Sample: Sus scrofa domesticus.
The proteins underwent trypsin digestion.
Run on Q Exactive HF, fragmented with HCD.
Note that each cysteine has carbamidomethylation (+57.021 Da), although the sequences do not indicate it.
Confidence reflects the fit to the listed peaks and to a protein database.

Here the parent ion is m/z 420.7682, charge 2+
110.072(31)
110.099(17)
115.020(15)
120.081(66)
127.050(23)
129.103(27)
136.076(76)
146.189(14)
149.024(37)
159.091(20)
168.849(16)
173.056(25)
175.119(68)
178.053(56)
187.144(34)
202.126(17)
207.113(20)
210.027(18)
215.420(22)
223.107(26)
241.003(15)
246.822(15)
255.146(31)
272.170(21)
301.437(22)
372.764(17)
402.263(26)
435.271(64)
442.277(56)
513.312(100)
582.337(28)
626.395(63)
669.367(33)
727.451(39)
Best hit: LTIAGLPR, very high, 99%
Modifications: none | Molecular formula: C38H69N11O10 | Calculated monoisotopic mass: 839.5229 Da | Precursor mass error: -1.2 ppm | Explained intensity: 36% | Backbone bonds with an ion: 6 of 7 | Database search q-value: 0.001 | Observed mass: 839.522 Da | Order not fixed by the main ion series: G5-L6
Fragment annotation:
110.072(31) (?)
110.099(17) (?)
115.020(15) (?)
120.081(66) (?)
127.050(23) (?)
129.103(27) (?)
136.076(76) (?)
146.189(14) (?)
149.024(37) (?)
159.091(20) (?)
168.849(16) (?)
173.056(25) (?)
175.119(68) (y1)
178.053(56) (?)
187.144(34) (a2)
202.126(17) (?)
207.113(20) (?)
210.027(18) (?)
215.420(22) (?)
223.107(26) (?)
241.003(15) (?)
246.822(15) (?)
255.146(31) (y2-NH3)
272.170(21) (y2)
301.437(22) (?)
372.764(17) (?)
402.263(26) (?)
435.271(64) (?)
442.277(56) (y4)
513.312(100) (y5)
582.337(28) (?)
626.395(63) (y6)
669.367(33) (?)
727.451(39) (y7)